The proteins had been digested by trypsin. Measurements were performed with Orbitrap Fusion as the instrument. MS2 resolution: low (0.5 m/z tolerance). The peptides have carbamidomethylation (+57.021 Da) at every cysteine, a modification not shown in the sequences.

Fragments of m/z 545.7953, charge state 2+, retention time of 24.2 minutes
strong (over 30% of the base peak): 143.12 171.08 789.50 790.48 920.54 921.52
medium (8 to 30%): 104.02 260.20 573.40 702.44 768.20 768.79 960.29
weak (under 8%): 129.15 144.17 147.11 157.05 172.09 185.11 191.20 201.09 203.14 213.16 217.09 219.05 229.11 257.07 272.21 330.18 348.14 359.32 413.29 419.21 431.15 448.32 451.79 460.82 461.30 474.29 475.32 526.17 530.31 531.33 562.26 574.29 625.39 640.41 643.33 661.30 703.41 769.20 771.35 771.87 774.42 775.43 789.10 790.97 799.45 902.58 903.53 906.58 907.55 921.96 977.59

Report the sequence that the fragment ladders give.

The precursor at m/z 545.7953, charge 2+, has a neutral mass of 1089.576 Da.

From a start of water plus a proton (19.018), the y ions read from the C-terminal end:
y1 147.11: +128.09 = K/Q
y2 260.20: +113.09 = L/I
y3 359.32: +99.12 = V
y4 474.29: +114.97 = D
y5 573.40: +99.11 = V
y6 702.44: +129.04 = E
y7 789.50: +87.06 = S
y8 920.54: +131.04 = M
MH+ minus the last y ion: 170.04 = a gap that may be A + V, or G + L/I (this step gives no order)

Partial sequence: [gap 170.04]MSEVDVL(K/Q). Read L as L or I.

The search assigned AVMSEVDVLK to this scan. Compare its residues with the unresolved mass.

- AV: calculated 170.106, observed 170.04
The whole peptide comes to 1089.574 Da, against 1089.576 measured.

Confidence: 99%
Fragment annotation: 147.11 is y1 | 260.20 is y2 | 359.32 is y3 | 474.29 is y4 | 573.40 is y5 | 702.44 is y6 | 789.50 is y7 | 920.54 is y8 | 460.82 is y8(2+) | 171.08 is b2 | 129.15 is y1-H2O | 902.58 is y8-H2O | 143.12 is a2 | 104.02 is immonium M | 475.32 is y4 isotope | 574.29 is y5 isotope | 703.41 is y6 isotope | 790.48 is y7 isotope | 921.52 is y8 isotope